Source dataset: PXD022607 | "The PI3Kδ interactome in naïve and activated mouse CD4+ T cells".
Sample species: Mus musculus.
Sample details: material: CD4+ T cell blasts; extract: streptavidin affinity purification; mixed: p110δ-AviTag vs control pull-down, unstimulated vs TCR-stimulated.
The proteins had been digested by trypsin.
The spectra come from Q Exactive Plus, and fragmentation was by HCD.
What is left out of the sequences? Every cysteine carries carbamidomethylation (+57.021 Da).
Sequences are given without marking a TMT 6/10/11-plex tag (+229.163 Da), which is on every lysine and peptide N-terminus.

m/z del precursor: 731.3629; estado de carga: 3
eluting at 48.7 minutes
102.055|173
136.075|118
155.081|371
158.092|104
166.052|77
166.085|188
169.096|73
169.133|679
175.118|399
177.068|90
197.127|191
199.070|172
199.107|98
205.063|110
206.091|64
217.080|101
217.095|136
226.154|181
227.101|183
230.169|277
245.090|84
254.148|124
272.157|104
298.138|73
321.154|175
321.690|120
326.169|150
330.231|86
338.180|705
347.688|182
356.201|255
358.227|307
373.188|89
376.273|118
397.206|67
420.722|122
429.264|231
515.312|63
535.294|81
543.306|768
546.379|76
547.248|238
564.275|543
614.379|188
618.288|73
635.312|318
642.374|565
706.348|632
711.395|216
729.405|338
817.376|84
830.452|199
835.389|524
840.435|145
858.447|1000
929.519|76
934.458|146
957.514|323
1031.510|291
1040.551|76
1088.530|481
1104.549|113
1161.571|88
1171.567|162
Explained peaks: 175.12 is y1 +R; 338.18 is y2 +Y; 564.28 is y4 +PE; 635.31 is y5 +A; 706.35 is y6 +A; 835.39 is y7 +E; 934.46 is y8 +V; 1031.51 is y9 +P; 1088.53 is y10 +G; 618.29 is y11++ +M(+15.99); 358.23 is b1 +Q; 429.26 is b2 +A; 543.31 is b3 +N; 642.37 is b4 +V; 729.41 is b5 +S; 858.45 is b6 +E; 957.51 is b7 +V; 1104.55 is b8 +M(+15.99); 1161.57 is b9 +G; 158.09 is y1-NH3; 321.15 is y2-NH3; 547.25 is y4-NH3; 817.38 is y7-H2O; 1171.57 is y11-CH4SO; 711.40 is b5-H2O; 840.44 is b6-H2O; 1040.55 is b8-CH4SO; 330.23 is a1; 515.31 is a3; 614.38 is a4; 830.45 is a6; 929.52 is a7; 155.08 is internal-GP; 169.10 is internal-AP; 169.13 is internal-PV-CO; 177.07 is internal-M(+15.99)G-CO; 197.13 is internal-PV; 199.07 is internal-SE-H2O; 199.11 is internal-PE-CO; 205.06 is internal-M(+15.99)G; 217.08 is internal-SE; 227.10 is internal-PE; 254.15 is internal-GPV; 298.14 is internal-APE; 326.17 is internal-PVE; 397.21 is internal-PVEA; 102.06 is imm E; 136.08 is imm Y; 230.17 is intact tag
Peptide candidates:
1. QANVSEVM(+15.99)GPVEAAPEYR: confident, 99%
Calculated monoisotopic mass: 2191.0782 Da
Error: -5.2 ppm
Cleavages seen: 16 of 17
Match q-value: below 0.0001
Protein: U4/U6 small nuclear ribonucleoprotein Prp31 (Prpf31, Q8CCF0)
Neutral mass: 2191.067 Da
Residues whose order the peaks leave open: P15-E16